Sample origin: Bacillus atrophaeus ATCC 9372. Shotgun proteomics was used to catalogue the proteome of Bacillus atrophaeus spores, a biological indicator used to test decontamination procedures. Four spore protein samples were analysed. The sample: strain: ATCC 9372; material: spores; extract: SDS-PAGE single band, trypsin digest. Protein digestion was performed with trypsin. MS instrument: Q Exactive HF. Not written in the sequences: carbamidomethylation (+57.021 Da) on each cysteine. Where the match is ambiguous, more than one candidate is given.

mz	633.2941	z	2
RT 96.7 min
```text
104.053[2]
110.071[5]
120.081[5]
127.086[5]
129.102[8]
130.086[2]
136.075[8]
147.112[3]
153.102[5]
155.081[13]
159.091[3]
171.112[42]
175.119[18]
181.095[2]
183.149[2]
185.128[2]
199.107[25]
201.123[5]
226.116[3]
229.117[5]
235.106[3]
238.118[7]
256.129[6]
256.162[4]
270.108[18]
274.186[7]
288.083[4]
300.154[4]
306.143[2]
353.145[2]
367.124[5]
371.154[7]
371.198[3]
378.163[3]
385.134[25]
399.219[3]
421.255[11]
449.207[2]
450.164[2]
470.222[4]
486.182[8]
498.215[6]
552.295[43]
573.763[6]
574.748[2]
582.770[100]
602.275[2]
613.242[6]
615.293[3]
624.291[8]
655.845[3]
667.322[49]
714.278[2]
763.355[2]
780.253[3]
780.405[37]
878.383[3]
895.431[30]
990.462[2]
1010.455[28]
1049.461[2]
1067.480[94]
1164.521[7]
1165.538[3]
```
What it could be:
  TPGDDIDMFVR, 99%
Elemental formula: C54H84N14O19S
Bond coverage: 10 of 10
Source protein: Bifunctional cytochrome P450/NADPH--P450 reductase (BATR1942_01195, A0ABN3Z921)
Residues: 885-895
Taxon: Bacillus atrophaeus
Observed mass: 1264.574 Da
Stretches of unproven order: none
Fragment annotation:
  175.119 y_1
  274.186 y_2
  421.255 y_3
  552.295 y_4
  667.322 y_5
  780.405 y_6
  895.431 y_7
  1010.455 y_8
  1067.480 y_9
  582.770 y_10++
  199.107 b_2
  256.129 b_3
  371.154 b_4
  486.182 b_5
  1049.461 y_9-H2O
  573.763 y_10-H2O++
  181.095 b_2-H2O
  238.118 b_3-H2O
  353.145 b_4-H2O
  171.112 a_2
  624.291 parent-H2O++
  127.086 internal-PG-CO
  155.081 internal-PG
  201.123 internal-DI-CO
  229.117 internal-DI
  270.108 internal-PGD
  288.083 internal-GDD
  385.134 internal-PGDD
  498.215 internal-PGDDI
  613.242 internal-PGDDID
  104.053 immonium M
  120.081 immonium F